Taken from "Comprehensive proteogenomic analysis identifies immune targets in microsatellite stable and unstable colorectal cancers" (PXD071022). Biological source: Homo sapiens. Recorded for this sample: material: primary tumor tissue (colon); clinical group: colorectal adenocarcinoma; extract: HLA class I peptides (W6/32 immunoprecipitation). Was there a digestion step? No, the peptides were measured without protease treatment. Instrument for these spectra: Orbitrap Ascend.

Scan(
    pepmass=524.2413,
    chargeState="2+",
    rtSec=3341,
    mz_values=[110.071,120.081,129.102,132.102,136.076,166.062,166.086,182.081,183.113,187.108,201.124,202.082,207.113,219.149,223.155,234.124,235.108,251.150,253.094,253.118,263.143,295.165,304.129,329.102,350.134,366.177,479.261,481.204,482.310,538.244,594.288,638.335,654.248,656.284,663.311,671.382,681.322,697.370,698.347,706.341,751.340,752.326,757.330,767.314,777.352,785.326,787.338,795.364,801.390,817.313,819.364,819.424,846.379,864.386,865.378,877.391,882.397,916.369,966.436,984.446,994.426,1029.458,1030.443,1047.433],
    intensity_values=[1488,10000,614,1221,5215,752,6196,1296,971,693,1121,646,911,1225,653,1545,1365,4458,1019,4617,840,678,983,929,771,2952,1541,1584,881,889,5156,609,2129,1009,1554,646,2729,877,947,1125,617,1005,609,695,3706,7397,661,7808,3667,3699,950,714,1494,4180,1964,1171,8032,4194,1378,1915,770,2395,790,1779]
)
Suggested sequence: IHDLDSNSF
Probability correct: 99%
Other contenders: none
Modifications: none
Calculated mass: 1046.4669 Da
Error: +1.1 ppm
Bonds covered: 7 of 8
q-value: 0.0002
Protein: 3-phosphoinositide-dependent protein kinase 1 (PDPK1, O15530)
Residues whose order the peaks leave open: I1-H2
Assignments:
m/z 110.071: H immonium
m/z 120.081: F immonium
m/z 166.086: y1
m/z 202.082: SN internal
m/z 223.155: a2
m/z 235.108: y2-H2O
m/z 251.150: b2
m/z 253.094: HD internal
m/z 253.118: y2
m/z 350.134: y3-NH3
m/z 366.177: b3
m/z 479.261: b4
m/z 481.204: HDLD internal
m/z 594.288: b5
m/z 663.311: b6-H2O
m/z 681.322: b6
m/z 777.352: b7-H2O
m/z 795.364: b7
m/z 864.386: b8-H2O
m/z 882.397: b8